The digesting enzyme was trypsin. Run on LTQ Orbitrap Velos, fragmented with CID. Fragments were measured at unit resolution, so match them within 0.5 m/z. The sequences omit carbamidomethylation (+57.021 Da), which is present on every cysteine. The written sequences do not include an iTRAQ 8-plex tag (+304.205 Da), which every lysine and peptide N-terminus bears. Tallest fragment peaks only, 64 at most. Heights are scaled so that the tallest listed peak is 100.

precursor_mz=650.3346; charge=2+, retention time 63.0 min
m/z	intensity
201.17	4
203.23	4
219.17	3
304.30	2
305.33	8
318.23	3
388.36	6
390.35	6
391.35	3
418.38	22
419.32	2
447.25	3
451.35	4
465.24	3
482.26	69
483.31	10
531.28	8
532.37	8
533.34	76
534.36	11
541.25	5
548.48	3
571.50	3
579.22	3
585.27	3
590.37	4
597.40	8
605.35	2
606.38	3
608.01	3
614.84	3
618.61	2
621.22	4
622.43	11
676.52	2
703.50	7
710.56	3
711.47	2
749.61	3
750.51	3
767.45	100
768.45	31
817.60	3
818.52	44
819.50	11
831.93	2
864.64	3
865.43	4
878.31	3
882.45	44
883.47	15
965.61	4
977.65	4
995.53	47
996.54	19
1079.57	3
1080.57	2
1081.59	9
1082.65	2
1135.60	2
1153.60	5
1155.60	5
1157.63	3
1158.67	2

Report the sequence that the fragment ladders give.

Precursor record: m/z 650.3346 | charge 2+ | neutral mass 1298.655 Da.

y series, C-terminal end first, starting from the mass of water plus a proton (19.018):
y? 482.26: +463.24 = an unassigned stretch
y? 597.40: +115.14 = D
y? 767.45: +170.05 = a gap that could be A + V, or G + L/I
y? 882.45: +115.00 = D
Step from the last y ion to MH+: 417.21 = L/I with the terminal +304.21

b-ion ladder, read starting at the N-terminus, from a single proton (1.007):
b1 418.38: +417.37 = L/I with the terminal +304.21
b2 533.34: +114.96 = D
b3 590.37: +57.03 = G
b4 703.50: +113.13 = L/I
b5 818.52: +115.02 = D
b6 965.61: +147.09 = F
What remains between the final b ion and the whole peptide (MH+, less water)? 316.04 = a gap that could be C(+57.02) + R

These steps get as far as LDGLDF[316.04], leaving the gaps open. Each L may be isoleucine.

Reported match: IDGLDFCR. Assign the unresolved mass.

Gap 316.04 -> C(cam)R (316.132)
Whole peptide: calculated 1298.660 Da, measured 1298.655.

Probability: 99%
What each peak is:
y2-NH3	318.23
a1	390.35
b1	418.38
b1 iso1	419.32
y3-NH3	465.24
y3	482.26
y3 iso1	483.31
b2	533.34
b2 iso1	534.36
y4-H2O	579.22
b3	590.37
y4	597.40
b4	703.50
y6	767.45
y6 iso1	768.45
b5	818.52
b5 iso1	819.50
y7-NH3	865.43
y7	882.45
y7 iso1	883.47
b6	965.61